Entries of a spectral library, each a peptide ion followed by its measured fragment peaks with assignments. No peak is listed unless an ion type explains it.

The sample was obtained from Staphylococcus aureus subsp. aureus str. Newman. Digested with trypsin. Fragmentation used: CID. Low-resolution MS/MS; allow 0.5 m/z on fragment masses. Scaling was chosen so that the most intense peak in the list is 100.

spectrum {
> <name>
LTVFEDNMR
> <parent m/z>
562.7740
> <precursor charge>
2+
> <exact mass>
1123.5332
#mz	I(rel) (%)	annotation
187.12	5	a2
197.07	6	b2-H2O
215.04	12	b2
296.20	23	b3-H2O
420.17	7	y3
455.70	34	y7 2+
461.32	9	b4
535.28	20	y4
553.65	87	parent-H2O 2+
572.32	4	b5-H2O
664.28	45	y5
665.12	4	y5 iso1
811.35	100	y6
910.46	66	y7
911.57	9	y7 iso1
1011.43	7	y8
}
Match probability: 99%